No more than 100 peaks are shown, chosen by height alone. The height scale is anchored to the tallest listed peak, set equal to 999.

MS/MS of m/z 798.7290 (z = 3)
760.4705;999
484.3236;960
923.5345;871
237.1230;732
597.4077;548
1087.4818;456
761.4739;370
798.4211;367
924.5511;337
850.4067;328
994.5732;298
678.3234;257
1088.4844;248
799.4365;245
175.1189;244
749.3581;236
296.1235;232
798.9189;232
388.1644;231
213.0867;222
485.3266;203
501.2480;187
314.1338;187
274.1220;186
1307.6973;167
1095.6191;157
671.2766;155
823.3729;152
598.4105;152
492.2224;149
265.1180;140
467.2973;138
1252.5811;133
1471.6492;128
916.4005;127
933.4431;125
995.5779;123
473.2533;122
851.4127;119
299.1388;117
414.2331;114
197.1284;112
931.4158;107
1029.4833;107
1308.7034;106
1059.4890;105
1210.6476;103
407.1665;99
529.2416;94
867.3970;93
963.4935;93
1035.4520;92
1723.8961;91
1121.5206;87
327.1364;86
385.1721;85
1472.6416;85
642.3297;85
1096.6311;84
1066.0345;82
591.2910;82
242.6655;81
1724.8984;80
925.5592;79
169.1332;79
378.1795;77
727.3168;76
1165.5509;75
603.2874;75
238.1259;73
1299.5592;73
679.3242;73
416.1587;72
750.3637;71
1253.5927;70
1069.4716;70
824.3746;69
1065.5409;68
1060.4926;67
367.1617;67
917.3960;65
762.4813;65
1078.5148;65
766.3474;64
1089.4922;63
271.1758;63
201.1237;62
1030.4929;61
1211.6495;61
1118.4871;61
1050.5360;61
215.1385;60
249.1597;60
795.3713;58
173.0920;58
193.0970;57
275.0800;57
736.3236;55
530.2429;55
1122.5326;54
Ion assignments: 175.1189 [y1 +R], 484.3236 [y4 +PVI], 242.6655 [y4++], 597.4077 [y5 +L], 760.4705 [y6 +Y], 923.5345 [y7 +Y], 994.5732 [y8 +A], 1095.6191 [y9 +T], 1210.6476 [y10 +D], 1307.6973 [y11 +P], 1723.8961 [y15], 1065.5409 [y19++], 265.1180 [b2 +TY], 671.2766 [b6], 867.3970 [b8 +PV], 1087.4818 [b10 +GY], 1299.5592 [b12 +PD], 1471.6492 [b14 +TA], 736.3236 [b14++], 271.1758 [y2-NH3], 467.2973 [y4-NH3], 327.1364 [b6-H2O++], 1069.4716 [b10-H2O], 727.3168 [b14-H2O++], 237.1230 [a2], 1059.4890 [a10], 169.1332 [int. PV-CO], 173.0920 [int. TA], 197.1284 [int. PV], 213.0867 [int. PD], 296.1235 [int. PDT-H2O], 314.1338 [int. PDT], 385.1721 [int. PDTA], 407.1665 [int. GPDH], 603.2874 [int. PDHPVG], 238.1259 [a2 iso1], 485.3266 [y4 iso1], 598.4105 [y5 iso1], 761.4739 [y6 iso1], 762.4813 [y6 iso2], 995.5779 [y8 iso1], 1060.4926 [a10 iso1], 1066.0345 [y19++ iso1], 1088.4844 [b10 iso1], 1089.4922 [b10 iso2], 1096.6311 [y9 iso1], 1211.6495 [y10 iso1], 1308.7034 [y11 iso1], 1472.6416 [b14 iso1], 1724.8984 [y15 iso1]
Proposed sequence: TYGPDHPVGYPDTAYYLPVIR (99%)
Mods: none
Elemental formula: C113H160N26O32
Calculated monoisotopic mass: 2393.1692 Da
Explained intensity: 62%
Cleavages seen: 12 of 20
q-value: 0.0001
Order taken from the database: T1-Y2, G3-H6, P7-V8, G9-Y10, P18-I20

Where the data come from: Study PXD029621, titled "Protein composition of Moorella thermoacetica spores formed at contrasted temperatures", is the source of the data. Species sampled: Moorella thermoacetica ATCC 39073. Sample conditions: strain: ATCC 39073; material: spores; treatment: sporulation at 55 °C; medium: meat liver agar; extract: total spore protein extract. Digestion of the proteins employed trypsin. Note that the data were acquired on Exactive Plus with HCD fragmentation.